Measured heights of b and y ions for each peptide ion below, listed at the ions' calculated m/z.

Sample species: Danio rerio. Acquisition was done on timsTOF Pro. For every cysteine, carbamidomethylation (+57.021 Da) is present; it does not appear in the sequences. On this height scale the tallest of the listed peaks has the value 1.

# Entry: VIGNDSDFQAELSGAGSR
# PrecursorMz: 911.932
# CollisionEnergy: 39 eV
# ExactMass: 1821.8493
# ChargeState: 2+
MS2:
    m/z 213.160 (I 0.22) [b2]
    m/z 262.151 (I 0.31) [y2]
    m/z 270.181 (I 0.36) [b3]
    m/z 319.172 (I 0.68) [y3]
    m/z 384.224 (I 0.08) [b4]
    m/z 390.210 (I 0.31) [y4]
    m/z 447.231 (I 0.46) [y5]
    m/z 499.251 (I 0.19) [b5]
    m/z 534.263 (I 1.00) [y6]
    m/z 586.283 (I 0.43) [b6]
    m/z 647.347 (I 0.82) [y7]
    m/z 701.310 (I 0.24) [b7]
    m/z 776.390 (I 0.38) [y8]
    m/z 847.427 (I 0.52) [y9]
    m/z 848.378 (I 0.08) [b8]
    m/z 975.485 (I 0.34) [y10]
    m/z 976.437 (I 0.30) [b9]
    m/z 1047.474 (I 0.17) [b10]
    m/z 1122.554 (I 0.34) [y11]
    m/z 1176.517 (I 0.09) [b11]
    m/z 1237.581 (I 0.16) [y12]
    m/z 1324.613 (I 0.25) [y13]
    m/z 1376.633 (I 0.17) [b13]
    m/z 1439.640 (I 0.09) [y14]

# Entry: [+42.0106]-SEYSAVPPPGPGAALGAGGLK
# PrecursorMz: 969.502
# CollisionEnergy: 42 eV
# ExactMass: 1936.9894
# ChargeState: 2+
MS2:
    m/z 259.092 (I 0.04) [b2]
    m/z 374.240 (I 0.17) [y4]
    m/z 422.156 (I 0.22) [b3]
    m/z 445.277 (I 0.09) [y5]
    m/z 502.298 (I 0.13) [y6]
    m/z 509.188 (I 0.23) [b4]
    m/z 580.225 (I 0.36) [b5]
    m/z 679.293 (I 1.00) [b6]
    m/z 686.420 (I 0.11) [y8]
    m/z 776.346 (I 0.13) [b7]
    m/z 814.478 (I 0.12) [y10]
    m/z 911.531 (I 0.17) [y11]
    m/z 968.552 (I 0.17) [y12]
    m/z 1065.605 (I 0.10) [y13]
    m/z 1162.658 (I 0.12) [y14]
    m/z 1259.711 (I 0.40) [y15]
    m/z 1358.779 (I 0.10) [y16]

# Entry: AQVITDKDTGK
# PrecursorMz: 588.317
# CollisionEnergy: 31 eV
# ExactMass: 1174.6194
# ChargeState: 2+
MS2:
    m/z 200.103 (I 0.29) [b2]
    m/z 299.171 (I 0.63) [b3]
    m/z 305.182 (I 0.61) [y3]
    m/z 412.255 (I 0.33) [b4]
    m/z 420.209 (I 0.18) [y4]
    m/z 513.303 (I 0.29) [b5]
    m/z 548.304 (I 0.22) [y5]
    m/z 628.330 (I 0.05) [b6]
    m/z 663.331 (I 0.47) [y6]
    m/z 756.425 (I 0.05) [b7]
    m/z 764.378 (I 1.00) [y7]
    m/z 871.452 (I 0.18) [b8]
    m/z 877.463 (I 0.85) [y8]
    m/z 972.500 (I 0.16) [b9]
    m/z 976.531 (I 0.63) [y9]
    m/z 1029.521 (I 0.10) [b10]

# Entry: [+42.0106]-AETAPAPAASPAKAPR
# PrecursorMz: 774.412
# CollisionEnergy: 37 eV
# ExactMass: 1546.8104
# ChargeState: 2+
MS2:
    m/z 243.098 (I 0.49) [b2]
    m/z 272.172 (I 0.47) [y2]
    m/z 343.209 (I 0.22) [y3]
    m/z 344.145 (I 1.00) [b3]
    m/z 415.182 (I 0.51) [b4]
    m/z 471.304 (I 0.27) [y4]
    m/z 512.235 (I 0.08) [b5]
    m/z 583.272 (I 0.39) [b6]
    m/z 639.394 (I 0.08) [y6]
    m/z 726.426 (I 0.26) [y7]
    m/z 797.463 (I 0.40) [y8]
    m/z 868.500 (I 0.23) [y9]
    m/z 909.431 (I 0.08) [b10]
    m/z 965.553 (I 0.27) [y10]
    m/z 1036.590 (I 0.20) [y11]
    m/z 1133.643 (I 0.20) [y12]

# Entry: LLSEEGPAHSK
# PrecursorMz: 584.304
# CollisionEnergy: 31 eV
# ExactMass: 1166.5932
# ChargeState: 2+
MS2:
    m/z 227.175 (I 0.73) [b2]
    m/z 234.145 (I 0.94) [y2]
    m/z 314.207 (I 0.11) [b3]
    m/z 371.204 (I 0.51) [y3]
    m/z 442.241 (I 1.00) [y4]
    m/z 539.294 (I 0.31) [y5]
    m/z 596.315 (I 0.48) [y6]
    m/z 629.314 (I 0.23) [b6]
    m/z 725.358 (I 0.55) [y7]
    m/z 726.367 (I 0.12) [b7]
    m/z 854.400 (I 0.14) [y8]
    m/z 941.432 (I 0.58) [y9]
    m/z 1021.495 (I 0.31) [b10]
    m/z 1054.516 (I 0.55) [y10]

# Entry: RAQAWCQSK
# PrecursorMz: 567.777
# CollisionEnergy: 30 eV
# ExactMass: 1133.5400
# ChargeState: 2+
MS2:
    m/z 228.146 (I 0.30) [b2]
    m/z 234.145 (I 0.19) [y2]
    m/z 356.204 (I 0.18) [b3]
    m/z 362.203 (I 0.21) [y3]
    m/z 427.241 (I 0.78) [b4]
    m/z 522.234 (I 0.28) [y4]
    m/z 613.320 (I 1.00) [b5]
    m/z 708.313 (I 0.12) [y5]
    m/z 773.351 (I 0.31) [b6]
    m/z 779.350 (I 0.22) [y6]
    m/z 901.410 (I 0.31) [b7]
    m/z 907.409 (I 0.10) [y7]
    m/z 978.446 (I 0.10) [y8]
    m/z 988.442 (I 0.18) [b8]

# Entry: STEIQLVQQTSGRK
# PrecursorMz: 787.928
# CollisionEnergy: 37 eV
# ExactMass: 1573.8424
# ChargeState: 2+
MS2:
    m/z 318.130 (I 0.84) [b3]
    m/z 360.235 (I 0.47) [y3]
    m/z 431.214 (I 0.24) [b4]
    m/z 447.267 (I 0.89) [y4]
    m/z 548.315 (I 0.42) [y5]
    m/z 559.272 (I 0.53) [b5]
    m/z 672.356 (I 0.84) [b6]
    m/z 676.374 (I 1.00) [y6]
    m/z 804.432 (I 0.44) [y7]
    m/z 1016.585 (I 0.53) [y9]

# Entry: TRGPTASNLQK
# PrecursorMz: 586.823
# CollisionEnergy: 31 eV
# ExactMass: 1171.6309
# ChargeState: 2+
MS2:
    m/z 258.156 (I 0.20) [b2]
    m/z 275.171 (I 0.36) [y2]
    m/z 315.178 (I 0.24) [b3]
    m/z 388.255 (I 0.10) [y3]
    m/z 412.230 (I 0.16) [b4]
    m/z 502.298 (I 0.24) [y4]
    m/z 513.278 (I 0.20) [b5]
    m/z 584.315 (I 0.38) [b6]
    m/z 589.330 (I 0.13) [y5]
    m/z 660.367 (I 0.15) [y6]
    m/z 671.347 (I 0.45) [b7]
    m/z 761.415 (I 0.11) [y7]
    m/z 785.390 (I 1.00) [b8]
    m/z 858.468 (I 0.10) [y8]
    m/z 898.474 (I 0.77) [b9]
    m/z 915.489 (I 0.16) [y9]
    m/z 1026.533 (I 0.44) [b10]

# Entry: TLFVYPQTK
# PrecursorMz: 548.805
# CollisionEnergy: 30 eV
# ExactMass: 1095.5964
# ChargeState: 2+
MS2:
    m/z 362.207 (I 0.83) [b3]
    m/z 473.272 (I 0.23) [y4]
    m/z 636.335 (I 0.78) [y5]
    m/z 721.392 (I 0.38) [b6]
    m/z 735.404 (I 1.00) [y6]
    m/z 882.472 (I 0.22) [y7]
    m/z 995.556 (I 0.48) [y8]

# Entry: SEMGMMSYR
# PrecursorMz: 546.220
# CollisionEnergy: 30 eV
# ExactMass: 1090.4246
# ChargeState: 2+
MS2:
    m/z 217.082 (I 0.07) [b2]
    m/z 338.182 (I 0.23) [y2]
    m/z 348.122 (I 0.07) [b3]
    m/z 405.144 (I 0.26) [b4]
    m/z 425.214 (I 0.28) [y3]
    m/z 536.184 (I 0.14) [b5]
    m/z 556.255 (I 0.39) [y4]
    m/z 687.295 (I 0.41) [y5]
    m/z 744.317 (I 1.00) [y6]
    m/z 875.357 (I 0.99) [y7]
    m/z 1004.400 (I 0.23) [y8]

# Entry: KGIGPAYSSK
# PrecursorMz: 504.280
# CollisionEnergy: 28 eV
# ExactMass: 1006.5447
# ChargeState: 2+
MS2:
    m/z 234.145 (I 0.09) [y2]
    m/z 299.208 (I 0.37) [b3]
    m/z 321.177 (I 0.51) [y3]
    m/z 356.229 (I 0.61) [b4]
    m/z 484.240 (I 0.79) [y4]
    m/z 524.319 (I 0.63) [b6]
    m/z 555.277 (I 0.48) [y5]
    m/z 652.330 (I 0.45) [y6]
    m/z 687.382 (I 0.32) [b7]
    m/z 709.352 (I 1.00) [y7]
    m/z 774.414 (I 0.30) [b8]
    m/z 822.436 (I 0.80) [y8]
    m/z 861.446 (I 0.19) [b9]
    m/z 879.457 (I 0.71) [y9]

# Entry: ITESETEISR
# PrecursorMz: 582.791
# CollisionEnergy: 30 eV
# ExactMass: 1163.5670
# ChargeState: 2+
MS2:
    m/z 215.139 (I 0.49) [b2]
    m/z 262.151 (I 0.46) [y2]
    m/z 344.182 (I 0.55) [b3]
    m/z 375.235 (I 1.00) [y3]
    m/z 504.278 (I 0.38) [y4]
    m/z 560.256 (I 0.37) [b5]
    m/z 605.325 (I 0.71) [y5]
    m/z 734.368 (I 0.44) [y6]
    m/z 821.400 (I 0.71) [y7]
    m/z 950.443 (I 0.64) [y8]
    m/z 1051.490 (I 0.31) [y9]

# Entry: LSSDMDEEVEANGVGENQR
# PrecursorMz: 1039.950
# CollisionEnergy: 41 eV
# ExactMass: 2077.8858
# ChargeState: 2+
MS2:
    m/z 288.155 (I 0.46) [b3]
    m/z 303.178 (I 0.71) [y2]
    m/z 403.182 (I 0.84) [b4]
    m/z 417.220 (I 1.00) [y3]
    m/z 534.223 (I 0.35) [b5]
    m/z 546.263 (I 0.41) [y4]
    m/z 603.284 (I 0.68) [y5]
    m/z 649.250 (I 0.62) [b6]
    m/z 702.353 (I 0.16) [y6]
    m/z 759.374 (I 0.75) [y7]
    m/z 778.292 (I 0.44) [b7]
    m/z 873.417 (I 0.43) [y8]
    m/z 944.454 (I 0.48) [y9]
    m/z 1135.446 (I 0.14) [b10]
    m/z 1301.608 (I 0.21) [y12]